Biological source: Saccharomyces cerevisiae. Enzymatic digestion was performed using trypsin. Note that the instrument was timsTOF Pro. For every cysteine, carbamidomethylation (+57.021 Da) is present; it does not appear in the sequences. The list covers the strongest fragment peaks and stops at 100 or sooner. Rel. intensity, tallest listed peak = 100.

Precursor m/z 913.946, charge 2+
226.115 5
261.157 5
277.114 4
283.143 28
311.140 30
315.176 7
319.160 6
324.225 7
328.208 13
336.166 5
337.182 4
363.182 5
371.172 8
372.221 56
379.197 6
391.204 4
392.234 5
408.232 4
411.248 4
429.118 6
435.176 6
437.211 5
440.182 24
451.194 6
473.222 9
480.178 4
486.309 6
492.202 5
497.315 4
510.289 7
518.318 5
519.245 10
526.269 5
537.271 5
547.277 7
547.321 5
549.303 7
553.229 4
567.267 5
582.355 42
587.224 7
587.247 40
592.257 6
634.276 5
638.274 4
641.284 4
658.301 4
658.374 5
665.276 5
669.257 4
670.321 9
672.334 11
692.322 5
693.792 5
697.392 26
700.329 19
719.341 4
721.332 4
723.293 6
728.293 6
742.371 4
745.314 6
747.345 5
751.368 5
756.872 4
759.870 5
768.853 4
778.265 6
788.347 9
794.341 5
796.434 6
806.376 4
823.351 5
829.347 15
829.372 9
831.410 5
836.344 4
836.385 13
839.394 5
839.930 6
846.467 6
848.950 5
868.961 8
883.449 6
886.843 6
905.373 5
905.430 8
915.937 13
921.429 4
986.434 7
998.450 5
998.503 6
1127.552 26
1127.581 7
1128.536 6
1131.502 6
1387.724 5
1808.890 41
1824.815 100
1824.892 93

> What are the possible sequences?
1. FYEFIEDSVDPLPQK [99%]

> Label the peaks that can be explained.
m/z 372.221: y3
m/z 582.355: y5
m/z 587.247: b4
m/z 311.140: b2
m/z 283.143: a2
m/z 1127.552: y10
m/z 697.392: y6
m/z 440.182: b3
m/z 700.329: b5
m/z 672.334: a5
m/z 519.245: internal-EFIE
m/z 829.372: b6
m/z 905.430: precursor-NH3++
m/z 998.503: y9
m/z 1387.724: y12
m/z 831.410: y14-H2O++

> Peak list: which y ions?
y3, y5, y6, y9, y10 and y12.